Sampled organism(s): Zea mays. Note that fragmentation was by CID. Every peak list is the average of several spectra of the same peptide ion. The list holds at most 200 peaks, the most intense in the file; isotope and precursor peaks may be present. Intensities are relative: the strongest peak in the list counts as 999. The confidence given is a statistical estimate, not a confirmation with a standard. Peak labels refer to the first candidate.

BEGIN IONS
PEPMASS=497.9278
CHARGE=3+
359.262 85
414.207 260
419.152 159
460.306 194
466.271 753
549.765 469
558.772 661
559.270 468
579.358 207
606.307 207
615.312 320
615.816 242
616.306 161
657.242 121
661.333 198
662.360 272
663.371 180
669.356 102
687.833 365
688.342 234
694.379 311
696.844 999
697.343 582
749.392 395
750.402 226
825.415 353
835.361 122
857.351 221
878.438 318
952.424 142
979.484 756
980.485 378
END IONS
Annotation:
mz,ion
359.262,y3 +VLK
460.306,y4 +T
662.360,y6 +SD
749.392,y7 +S
878.438,y8 +E
979.484,y9 +T
558.772,y10²⁺ +H
615.312,y11²⁺ +L
696.844,y12²⁺ +Y
549.765,y10-H2O²⁺
606.307,y11-H2O²⁺
687.833,y12-H2O²⁺
414.207,internal-YLH
559.270,y10²⁺ isotope
615.816,y11²⁺ isotope
663.371,y6 isotope
688.342,y12-H2O²⁺ isotope
697.343,y12²⁺ isotope
750.402,y7 isotope
980.485,y9 isotope
Candidate: VYLHTESSDTVLK
How sure: near certain, 99%
Alternative assignments: none
Theoretical neutral mass: 1490.7617 Da
Share of listed intensity explained: 73%
Bond coverage: 9 of 12